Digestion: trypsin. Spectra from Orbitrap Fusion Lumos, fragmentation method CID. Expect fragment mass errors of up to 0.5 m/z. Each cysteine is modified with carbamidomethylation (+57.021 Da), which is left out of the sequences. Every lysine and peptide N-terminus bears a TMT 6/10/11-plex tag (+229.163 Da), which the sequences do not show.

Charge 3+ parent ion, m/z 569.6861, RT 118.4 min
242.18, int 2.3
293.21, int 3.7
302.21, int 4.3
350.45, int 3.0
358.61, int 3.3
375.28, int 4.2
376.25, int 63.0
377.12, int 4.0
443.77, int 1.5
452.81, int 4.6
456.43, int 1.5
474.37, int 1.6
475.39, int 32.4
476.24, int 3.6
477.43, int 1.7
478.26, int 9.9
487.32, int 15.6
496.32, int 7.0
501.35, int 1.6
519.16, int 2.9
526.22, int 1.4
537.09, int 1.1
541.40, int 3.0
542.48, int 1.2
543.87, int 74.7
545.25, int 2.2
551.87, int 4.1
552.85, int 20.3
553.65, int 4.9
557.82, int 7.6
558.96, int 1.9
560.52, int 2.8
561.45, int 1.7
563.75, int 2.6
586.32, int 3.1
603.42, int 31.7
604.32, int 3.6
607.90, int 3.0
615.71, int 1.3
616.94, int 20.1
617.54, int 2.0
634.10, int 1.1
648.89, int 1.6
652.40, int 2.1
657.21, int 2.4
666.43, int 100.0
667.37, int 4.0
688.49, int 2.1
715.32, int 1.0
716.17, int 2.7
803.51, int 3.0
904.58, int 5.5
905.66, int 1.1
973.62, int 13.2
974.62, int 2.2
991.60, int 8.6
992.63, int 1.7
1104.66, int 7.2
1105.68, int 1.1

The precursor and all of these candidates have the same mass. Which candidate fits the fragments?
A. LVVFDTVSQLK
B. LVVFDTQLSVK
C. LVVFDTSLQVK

C, namely LVVFDTSLQVK.

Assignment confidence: almost certain
Marked peaks:
y1 376.25
y2 475.39
y3 603.42
y3²⁺ 302.21
b3 541.40
b4 688.49
b7 991.60
b7²⁺ 496.32
b8 1104.66
b8²⁺ 552.85
b9²⁺ 616.94
b10²⁺ 666.43
b7-H2O 973.62
b7-H2O²⁺ 487.32
b8-H2O²⁺ 543.87
b9-H2O²⁺ 607.90
y1 isotope 377.12
y2 isotope 476.24
b3 isotope 542.48
y3 isotope 604.32
b7-H2O isotope 974.62
b7 isotope 992.63
b8 isotope 1105.68